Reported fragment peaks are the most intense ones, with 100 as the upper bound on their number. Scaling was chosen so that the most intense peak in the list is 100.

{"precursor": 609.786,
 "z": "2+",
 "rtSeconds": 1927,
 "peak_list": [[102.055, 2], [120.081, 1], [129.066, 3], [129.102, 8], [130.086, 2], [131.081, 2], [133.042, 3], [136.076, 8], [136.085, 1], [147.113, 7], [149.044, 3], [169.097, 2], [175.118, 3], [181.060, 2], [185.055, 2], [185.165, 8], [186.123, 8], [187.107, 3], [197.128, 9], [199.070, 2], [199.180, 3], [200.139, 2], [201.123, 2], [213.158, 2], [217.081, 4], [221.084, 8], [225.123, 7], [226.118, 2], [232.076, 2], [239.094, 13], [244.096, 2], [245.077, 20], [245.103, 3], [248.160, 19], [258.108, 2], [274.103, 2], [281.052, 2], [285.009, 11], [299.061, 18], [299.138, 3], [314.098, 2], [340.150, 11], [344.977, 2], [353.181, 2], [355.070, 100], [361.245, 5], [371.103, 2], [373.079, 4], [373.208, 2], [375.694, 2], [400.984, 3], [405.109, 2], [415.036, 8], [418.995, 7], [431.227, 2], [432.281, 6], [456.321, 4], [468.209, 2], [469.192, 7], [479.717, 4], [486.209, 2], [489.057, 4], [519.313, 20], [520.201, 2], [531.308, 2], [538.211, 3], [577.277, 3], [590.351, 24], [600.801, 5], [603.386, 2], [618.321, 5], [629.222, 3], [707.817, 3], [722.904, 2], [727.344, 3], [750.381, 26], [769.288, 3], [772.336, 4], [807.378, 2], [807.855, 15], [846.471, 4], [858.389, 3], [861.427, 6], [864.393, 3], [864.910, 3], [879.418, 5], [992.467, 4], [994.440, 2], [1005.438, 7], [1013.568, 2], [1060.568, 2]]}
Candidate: [-17.0265]-QLDEC[+57.0215]ASAITK
Probability: 0.99
PTMs: cyclisation to pyroglutamate on the N-terminus and carbamidomethylation on C5 | Chemical formula: C50H83N13O20S | Matched intensity: 31% | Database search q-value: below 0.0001 | Source protein: Structural maintenance of chromosomes protein 4 (SMC4, Q9NTJ3) | Organism: Homo sapiens | Precursor neutral mass: 1217.557 Da | Residues the ladder does not order: Q1-L2
Interpreted peaks: immonium E at 102.06; y1-H2O at 129.10; y1-NH3 at 130.09; immonium C(cam) at 133.04; y1 at 147.11; a2 at 197.13; b2 at 225.12; y2 at 248.16; b3 at 340.15; y3 at 361.25; int. SAIT at 373.21; y7++ at 375.69; int. DEC[+57.0215] at 405.11; y4 at 432.28; b4 at 469.19; y5 at 519.31; y6 at 590.35; b5 at 629.22; y7 at 750.38; b7-H2O at 769.29; y8 at 879.42

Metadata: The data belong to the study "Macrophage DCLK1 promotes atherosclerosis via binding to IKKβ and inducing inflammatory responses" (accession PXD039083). The sample analysed here came from Homo sapiens. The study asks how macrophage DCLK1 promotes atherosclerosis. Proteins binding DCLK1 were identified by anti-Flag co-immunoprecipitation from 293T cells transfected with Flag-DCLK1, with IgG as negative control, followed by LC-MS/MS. Proteolysis: trypsin. How were the spectra acquired? On Q Exactive Plus, using HCD.